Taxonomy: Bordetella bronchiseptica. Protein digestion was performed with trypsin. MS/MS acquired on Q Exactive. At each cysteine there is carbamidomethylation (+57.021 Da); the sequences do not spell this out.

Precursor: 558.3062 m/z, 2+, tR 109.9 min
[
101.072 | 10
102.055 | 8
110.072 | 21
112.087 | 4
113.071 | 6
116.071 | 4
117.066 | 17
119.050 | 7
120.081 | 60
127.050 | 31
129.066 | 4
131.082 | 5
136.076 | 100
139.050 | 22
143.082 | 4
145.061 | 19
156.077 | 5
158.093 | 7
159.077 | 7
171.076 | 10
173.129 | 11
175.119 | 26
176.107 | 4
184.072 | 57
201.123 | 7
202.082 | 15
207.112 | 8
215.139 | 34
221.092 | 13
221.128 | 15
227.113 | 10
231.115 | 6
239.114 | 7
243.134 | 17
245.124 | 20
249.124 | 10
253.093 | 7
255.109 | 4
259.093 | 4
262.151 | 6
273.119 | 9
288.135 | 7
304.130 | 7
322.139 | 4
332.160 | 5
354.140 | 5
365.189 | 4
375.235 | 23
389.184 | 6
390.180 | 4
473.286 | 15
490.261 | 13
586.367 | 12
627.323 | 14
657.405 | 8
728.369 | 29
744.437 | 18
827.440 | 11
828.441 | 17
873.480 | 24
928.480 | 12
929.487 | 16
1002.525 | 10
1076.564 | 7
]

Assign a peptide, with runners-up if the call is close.
IEESAIANLR (0.99)

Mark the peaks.
imm E = 102.06 | imm R-NH3 = 112.09 | y1-NH3 = 158.09 | y1 = 175.12 | a2 = 215.14 | b2 = 243.13 | y4 = 473.29 | y5 = 586.37 | y6 = 657.41 | y7 = 744.44 | y8 = 873.48 | y9 = 1002.53
Further peaks fit a co-eluting peptide: GSGAYGTFTVTHDISR, charge 3, m/z 556.94; its peaks: b2 = 145.06 | b3 = 202.08 | y2 = 262.15 | b4 = 273.12 | y3 = 375.24 | y4 = 490.26 | y5 = 627.32 | y6 = 728.37 | y7 = 827.44 | y8 = 928.48